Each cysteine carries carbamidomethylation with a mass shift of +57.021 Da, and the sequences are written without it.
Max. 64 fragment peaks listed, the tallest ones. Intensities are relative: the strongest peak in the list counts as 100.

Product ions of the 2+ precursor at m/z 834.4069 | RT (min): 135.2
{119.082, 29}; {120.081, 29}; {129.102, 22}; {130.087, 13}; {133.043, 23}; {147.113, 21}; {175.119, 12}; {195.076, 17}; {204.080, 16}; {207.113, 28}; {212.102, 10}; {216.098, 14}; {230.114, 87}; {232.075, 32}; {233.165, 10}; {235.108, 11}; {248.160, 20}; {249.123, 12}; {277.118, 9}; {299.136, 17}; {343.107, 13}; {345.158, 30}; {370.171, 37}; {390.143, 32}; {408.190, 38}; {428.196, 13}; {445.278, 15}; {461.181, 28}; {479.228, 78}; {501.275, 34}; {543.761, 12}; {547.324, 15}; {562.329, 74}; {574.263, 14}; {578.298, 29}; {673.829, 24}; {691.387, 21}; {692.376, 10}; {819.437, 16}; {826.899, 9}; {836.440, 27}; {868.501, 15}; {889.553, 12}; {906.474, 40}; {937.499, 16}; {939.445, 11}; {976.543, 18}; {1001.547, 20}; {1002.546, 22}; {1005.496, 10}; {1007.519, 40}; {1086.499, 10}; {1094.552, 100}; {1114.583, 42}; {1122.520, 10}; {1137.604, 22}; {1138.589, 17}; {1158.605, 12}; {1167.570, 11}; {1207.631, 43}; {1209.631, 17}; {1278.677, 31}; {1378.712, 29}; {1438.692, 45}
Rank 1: TQCALSTSQLVACTK (99%)
PTMs: only the fixed ones
Chemical formula: C67H118N20O25S2
Theoretical neutral mass: 1666.8018 Da
Mass error: -1.6 ppm
Cleavages seen: 13 of 14
Taxon: Homo sapiens
Precursor neutral mass: 1666.799 Da
Residues whose order the peaks leave open: T1-Q2
Fragment assignments: {"y1-H2O": 129.102, "y1-NH3": 130.087, "immonium C(cam)": 133.043, "y1": 147.113, "internal CA-CO": 204.080, "b2-H2O": 212.102, "internal SQ": 216.098, "b2": 230.114, "internal CA": 232.075, "y2": 248.160, "internal CAL": 345.158, "b3": 390.143, "y3": 408.190, "b4": 461.181, "y4": 479.228, "b5": 574.263, "y5": 578.298, "y6": 691.387, "y7": 819.437, "y8": 906.474, "y9": 1007.519, "y10": 1094.552, "y11": 1207.631, "y12": 1278.677, "y13": 1438.692}

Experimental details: Taxon: Homo sapiens. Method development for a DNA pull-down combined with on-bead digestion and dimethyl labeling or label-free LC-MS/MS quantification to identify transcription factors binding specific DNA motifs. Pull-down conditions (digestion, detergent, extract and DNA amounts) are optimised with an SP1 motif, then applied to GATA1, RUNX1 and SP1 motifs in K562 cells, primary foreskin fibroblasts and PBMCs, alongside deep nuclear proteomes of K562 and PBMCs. Sample conditions: material: peripheral blood mononuclear cell nuclear extract; treatment: none (nuclear proteome); extract: nuclear extract, FASP digest; method: label-free, SAX fractionation; fraction: SAX pH 11. Which fragmentation method? HCD.